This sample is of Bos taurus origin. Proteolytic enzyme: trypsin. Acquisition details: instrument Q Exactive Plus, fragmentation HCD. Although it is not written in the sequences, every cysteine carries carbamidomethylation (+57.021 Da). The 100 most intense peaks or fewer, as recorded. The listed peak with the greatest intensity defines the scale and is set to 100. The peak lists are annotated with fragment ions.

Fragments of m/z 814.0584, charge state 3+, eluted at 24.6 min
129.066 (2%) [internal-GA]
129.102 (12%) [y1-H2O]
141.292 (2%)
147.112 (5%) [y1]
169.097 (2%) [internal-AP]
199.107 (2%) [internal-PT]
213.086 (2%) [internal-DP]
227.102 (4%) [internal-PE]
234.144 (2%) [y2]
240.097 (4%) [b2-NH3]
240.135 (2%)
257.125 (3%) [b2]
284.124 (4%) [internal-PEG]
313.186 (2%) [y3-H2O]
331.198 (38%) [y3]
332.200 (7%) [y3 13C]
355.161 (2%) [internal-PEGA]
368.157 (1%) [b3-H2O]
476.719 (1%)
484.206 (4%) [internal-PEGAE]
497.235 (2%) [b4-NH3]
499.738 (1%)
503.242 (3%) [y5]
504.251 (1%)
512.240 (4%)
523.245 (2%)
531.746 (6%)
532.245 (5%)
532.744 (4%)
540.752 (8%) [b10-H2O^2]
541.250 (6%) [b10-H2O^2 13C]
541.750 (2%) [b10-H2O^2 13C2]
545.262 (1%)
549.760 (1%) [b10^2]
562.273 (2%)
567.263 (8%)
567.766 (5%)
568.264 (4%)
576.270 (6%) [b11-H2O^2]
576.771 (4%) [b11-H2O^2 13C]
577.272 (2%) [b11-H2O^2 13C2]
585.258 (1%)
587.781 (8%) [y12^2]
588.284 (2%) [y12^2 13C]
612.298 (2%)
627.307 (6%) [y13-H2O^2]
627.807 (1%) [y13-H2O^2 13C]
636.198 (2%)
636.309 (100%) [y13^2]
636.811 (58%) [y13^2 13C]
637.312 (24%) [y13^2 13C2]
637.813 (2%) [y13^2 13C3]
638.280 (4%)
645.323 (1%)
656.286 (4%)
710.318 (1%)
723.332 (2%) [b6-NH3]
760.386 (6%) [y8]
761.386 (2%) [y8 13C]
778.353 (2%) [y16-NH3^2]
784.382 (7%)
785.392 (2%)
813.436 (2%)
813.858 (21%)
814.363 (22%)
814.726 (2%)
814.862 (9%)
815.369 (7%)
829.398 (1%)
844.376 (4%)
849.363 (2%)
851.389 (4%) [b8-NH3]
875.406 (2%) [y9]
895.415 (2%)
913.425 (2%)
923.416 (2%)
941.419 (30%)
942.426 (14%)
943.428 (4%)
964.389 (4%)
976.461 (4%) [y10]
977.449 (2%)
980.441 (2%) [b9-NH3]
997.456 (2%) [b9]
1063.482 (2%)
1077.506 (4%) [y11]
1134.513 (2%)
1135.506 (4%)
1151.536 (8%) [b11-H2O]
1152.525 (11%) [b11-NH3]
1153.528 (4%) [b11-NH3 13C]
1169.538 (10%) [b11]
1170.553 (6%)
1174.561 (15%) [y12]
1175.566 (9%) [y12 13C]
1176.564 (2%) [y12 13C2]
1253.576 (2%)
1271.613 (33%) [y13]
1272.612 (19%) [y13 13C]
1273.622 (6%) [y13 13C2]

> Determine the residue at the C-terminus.
K, that is, lysine.

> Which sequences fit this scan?
QQEKPEGAETAPPTTN(deam)GSIGDPSK
Estimated probability: 99%

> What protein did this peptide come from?
LIM and cysteine-rich domains protein 1 (LMCD1, Q17QE2), residues 214 to 237.